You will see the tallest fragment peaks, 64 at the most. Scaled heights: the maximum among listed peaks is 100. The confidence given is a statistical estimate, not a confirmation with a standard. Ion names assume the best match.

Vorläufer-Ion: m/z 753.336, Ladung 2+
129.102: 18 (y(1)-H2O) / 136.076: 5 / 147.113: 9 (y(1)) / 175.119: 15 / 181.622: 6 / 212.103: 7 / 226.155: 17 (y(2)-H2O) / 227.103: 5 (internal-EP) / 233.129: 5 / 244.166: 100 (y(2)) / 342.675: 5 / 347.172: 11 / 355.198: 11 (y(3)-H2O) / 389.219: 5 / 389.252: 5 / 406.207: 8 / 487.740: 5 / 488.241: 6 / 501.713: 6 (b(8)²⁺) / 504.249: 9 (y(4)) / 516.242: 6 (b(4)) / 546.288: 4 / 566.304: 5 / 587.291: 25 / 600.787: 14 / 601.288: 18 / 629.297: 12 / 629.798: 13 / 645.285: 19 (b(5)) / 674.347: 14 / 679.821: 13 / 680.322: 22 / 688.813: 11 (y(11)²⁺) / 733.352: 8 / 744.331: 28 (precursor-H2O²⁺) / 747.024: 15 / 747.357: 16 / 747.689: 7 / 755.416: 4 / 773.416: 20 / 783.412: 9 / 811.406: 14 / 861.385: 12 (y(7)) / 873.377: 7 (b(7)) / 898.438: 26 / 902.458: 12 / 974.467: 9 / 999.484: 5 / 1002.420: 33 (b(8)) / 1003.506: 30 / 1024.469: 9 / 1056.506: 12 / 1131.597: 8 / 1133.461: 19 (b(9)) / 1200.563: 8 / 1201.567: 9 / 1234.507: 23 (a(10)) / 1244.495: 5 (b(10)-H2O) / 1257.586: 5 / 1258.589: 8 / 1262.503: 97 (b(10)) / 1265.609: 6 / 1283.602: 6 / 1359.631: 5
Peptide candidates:
1. ERTEEPMEMEPK - confident
Modifications: none | Theoretical neutral mass: 1504.6538 Da | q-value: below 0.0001 | Precursor neutral mass: 1504.657 Da | Residues whose order the peaks leave open: R2-E4, P6-M7
Probable second peptide in the scan: RQTSGGPVDTGPEYHQELER, 3+, precursor 752.69. Ions: y(1) 175.119, y(4) 546.288, b(6) 587.291, y(5) 674.347, b(8) 783.412, y(6) 811.406, b(9) 898.438, y(7) 974.467, b(10) 999.484, b(11) 1056.506, y(9) 1200.563, y(10) 1257.586

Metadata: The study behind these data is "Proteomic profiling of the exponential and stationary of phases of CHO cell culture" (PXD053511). Material from Cricetulus griseus was analysed. The sample: strain: CHO-K1GS (non-antibody producing); material: cell pellet; medium: CD FortiCHO with 4 mM L-glutamine; treatment: cycloheximide before harvest; dose: 100 µg/ml for 5 min; time: 96 h (exponential phase). Protein cleavage by trypsin. The instrument in this experiment was Orbitrap Eclipse; ions were fragmented by HCD.